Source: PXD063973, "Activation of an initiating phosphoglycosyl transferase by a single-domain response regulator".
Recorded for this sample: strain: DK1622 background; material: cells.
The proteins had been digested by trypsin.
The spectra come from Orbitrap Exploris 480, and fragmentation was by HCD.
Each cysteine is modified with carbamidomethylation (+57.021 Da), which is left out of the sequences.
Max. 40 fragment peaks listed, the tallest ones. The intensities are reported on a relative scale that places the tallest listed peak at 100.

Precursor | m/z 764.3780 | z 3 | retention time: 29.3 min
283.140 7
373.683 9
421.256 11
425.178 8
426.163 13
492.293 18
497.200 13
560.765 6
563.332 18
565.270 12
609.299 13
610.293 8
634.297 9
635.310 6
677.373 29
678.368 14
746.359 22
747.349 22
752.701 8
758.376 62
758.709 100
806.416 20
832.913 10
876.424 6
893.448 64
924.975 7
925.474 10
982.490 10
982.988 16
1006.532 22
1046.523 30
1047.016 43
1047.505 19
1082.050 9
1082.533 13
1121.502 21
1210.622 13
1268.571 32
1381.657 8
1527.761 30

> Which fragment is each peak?
421.256 (y3 +FVR), 492.293 (y4 +A), 563.332 (y5 +A), 677.373 (y6 +N), 806.416 (y7 +E), 893.448 (y8 +S), 1006.532 (y9 +L), 1210.622 (y11 +GF), 1527.761 (y14 +PGY), 832.913 (y15++ +H), 924.975 (y17++ +AI), 982.490 (y18++ +D), 1046.523 (y20++ +GA), 876.424 (y8-NH3), 425.178 (b5-H2O), 426.163 (b5-NH3), 497.200 (b6-NH3), 609.299 (b7-H2O), 746.359 (b8-H2O), 747.349 (b8-NH3), 373.683 (b8-H2O++), 1121.502 (b12-NH3), 560.765 (b12-H2O++), 1268.571 (b13-NH3), 634.297 (b13-H2O++), 1381.657 (b14-NH3), 758.376 (parent-H2O+++), 758.709 (parent-NH3+++), 925.474 (y17++ iso1), 982.988 (y18++ iso1), 1047.016 (y20++ iso1)

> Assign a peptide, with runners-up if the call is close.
{"QAGADAIHPGYGFLSENAAFVR": "99%"}

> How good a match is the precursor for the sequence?
We calculate m/z 764.3783, so the error is -0.4 ppm.